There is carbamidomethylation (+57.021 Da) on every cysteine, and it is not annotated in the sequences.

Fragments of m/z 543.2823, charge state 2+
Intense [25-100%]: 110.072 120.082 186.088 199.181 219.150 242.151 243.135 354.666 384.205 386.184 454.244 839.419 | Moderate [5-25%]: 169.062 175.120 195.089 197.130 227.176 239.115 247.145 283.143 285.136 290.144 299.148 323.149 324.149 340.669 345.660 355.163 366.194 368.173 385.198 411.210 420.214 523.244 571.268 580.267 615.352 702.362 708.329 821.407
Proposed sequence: FVHTFHGQL
Assignment confidence: 95%
PTMs: none
Theoretical neutral mass: 1084.5454 Da
Organism: Homo sapiens
Peak identities: 110.072 -> immonium H; 120.082 -> immonium F; 186.088 -> int(GQ); 195.089 -> int(HG); 219.150 -> a2; 239.115 -> int(HT); 242.151 -> y2-H2O; 243.135 -> y2-NH3; 247.145 -> b2; 285.136 -> int(FH); 323.149 -> int(HGQ); 366.194 -> b3-H2O; 368.173 -> int(HTF-H2O); 384.205 -> b3; 385.198 -> b6 2+; 386.184 -> int(HTF); 411.210 -> y7-H2O 2+; 420.214 -> y7 2+; 454.244 -> y4; 523.244 -> int(HTFH); 702.362 -> y6; 821.407 -> y7-H2O; 839.419 -> y7

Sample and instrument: Origin (species): Homo sapiens. Spectra were acquired by HCD fragmentation.